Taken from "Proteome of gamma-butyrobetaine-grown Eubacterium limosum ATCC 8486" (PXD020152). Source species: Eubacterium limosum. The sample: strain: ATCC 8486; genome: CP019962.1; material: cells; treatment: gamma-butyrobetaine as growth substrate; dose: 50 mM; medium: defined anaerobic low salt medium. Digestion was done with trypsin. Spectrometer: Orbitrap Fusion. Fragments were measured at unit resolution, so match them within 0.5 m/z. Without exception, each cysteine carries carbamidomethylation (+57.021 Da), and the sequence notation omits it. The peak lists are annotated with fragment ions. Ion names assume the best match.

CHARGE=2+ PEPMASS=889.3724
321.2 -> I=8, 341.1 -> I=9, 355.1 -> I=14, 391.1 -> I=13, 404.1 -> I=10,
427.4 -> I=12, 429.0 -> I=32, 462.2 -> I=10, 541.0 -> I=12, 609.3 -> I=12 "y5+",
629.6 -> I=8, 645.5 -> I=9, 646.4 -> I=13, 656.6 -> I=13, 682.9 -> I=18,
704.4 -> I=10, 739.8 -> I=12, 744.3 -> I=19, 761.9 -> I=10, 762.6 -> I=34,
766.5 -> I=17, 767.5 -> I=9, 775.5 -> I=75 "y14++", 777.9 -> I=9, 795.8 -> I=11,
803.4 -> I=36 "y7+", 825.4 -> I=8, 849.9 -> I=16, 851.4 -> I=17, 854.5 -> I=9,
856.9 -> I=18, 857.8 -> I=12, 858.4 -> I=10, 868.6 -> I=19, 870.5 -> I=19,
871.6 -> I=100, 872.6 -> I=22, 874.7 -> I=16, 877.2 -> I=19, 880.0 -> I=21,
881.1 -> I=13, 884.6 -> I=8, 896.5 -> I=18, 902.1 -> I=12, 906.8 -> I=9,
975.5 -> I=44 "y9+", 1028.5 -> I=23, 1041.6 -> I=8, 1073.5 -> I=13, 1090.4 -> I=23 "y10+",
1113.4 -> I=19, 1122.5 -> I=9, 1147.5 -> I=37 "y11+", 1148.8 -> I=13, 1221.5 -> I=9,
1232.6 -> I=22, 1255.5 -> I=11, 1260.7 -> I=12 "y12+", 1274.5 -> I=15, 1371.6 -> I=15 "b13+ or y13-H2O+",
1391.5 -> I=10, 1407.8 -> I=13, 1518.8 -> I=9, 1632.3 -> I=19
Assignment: LDCELGDGDHGTTMEK 99%
Molecular formula: C70H112N20O30S2; Theoretical neutral mass: 1776.7295 Da; Mass error: +0.4 ppm; Explained intensity: 23%; Cleavages seen: 7 of 15; Measured neutral mass: 1776.730 Da; Residues whose order the peaks leave open: L1-D2, C3-E4, G8-D9, H10-G11, T12-K16